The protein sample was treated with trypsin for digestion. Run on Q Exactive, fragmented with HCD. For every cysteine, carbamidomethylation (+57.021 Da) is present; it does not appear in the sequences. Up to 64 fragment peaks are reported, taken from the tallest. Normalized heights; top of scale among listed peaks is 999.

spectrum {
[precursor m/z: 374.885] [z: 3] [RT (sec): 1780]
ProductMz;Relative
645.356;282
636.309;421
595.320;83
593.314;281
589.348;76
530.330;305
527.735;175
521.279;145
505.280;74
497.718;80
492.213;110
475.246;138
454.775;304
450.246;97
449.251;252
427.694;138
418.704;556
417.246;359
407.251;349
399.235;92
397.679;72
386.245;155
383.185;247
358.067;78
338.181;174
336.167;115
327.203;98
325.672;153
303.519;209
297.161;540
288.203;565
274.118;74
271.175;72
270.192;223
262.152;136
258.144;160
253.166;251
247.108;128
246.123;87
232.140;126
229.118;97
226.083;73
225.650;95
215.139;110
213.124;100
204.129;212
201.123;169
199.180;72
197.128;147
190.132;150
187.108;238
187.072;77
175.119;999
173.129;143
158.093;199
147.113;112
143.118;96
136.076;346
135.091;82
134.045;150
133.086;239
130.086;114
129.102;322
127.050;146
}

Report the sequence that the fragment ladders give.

The neutral mass is 1121.633 Da for the 3+ precursor at m/z 374.885.

Beginning at water plus a proton (19.018), read the y ions from the C-terminus:
y1 175.119: +156.101 = R
y2 288.203: +113.084 = L/I
y3 417.246: +129.043 = E
y4 530.330: +113.084 = L/I
y5 645.356: +115.026 = D
Final y -> MH+: 477.28 = a gap that this step does not resolve

b series from the N-terminal end, starting value H+ (1.007):
b2 270.192: +269.185 = a gap that could be L/I + R
b3 407.251: +137.059 = H
b 593.314: +186.063 = a gap that could be W, or A + D, or E + G

From b 407.251, y 645.356 and the neutral mass: 71.04 = A

These singly charged ions give only part of the sequence: [269.185 Da]HADLELR. L = Leu or Ile.

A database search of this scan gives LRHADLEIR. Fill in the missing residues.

269.185 = LR (calculated 269.185)
Whole peptide: calculated 1121.631 Da, measured 1121.633.

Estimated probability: 0.99
Interpreted peaks:
m/z 158.09: y1-NH3
m/z 175.12: y1
m/z 204.13: b3(2+)
m/z 253.17: b2-NH3
m/z 270.19: b2
m/z 271.18: y2-NH3
m/z 288.20: y2
m/z 297.16: b5(2+)
m/z 399.24: y3-H2O
m/z 407.25: b3
m/z 417.25: y3
m/z 505.28: y8(2+)
m/z 530.33: y4
m/z 593.31: b5
m/z 645.36: y5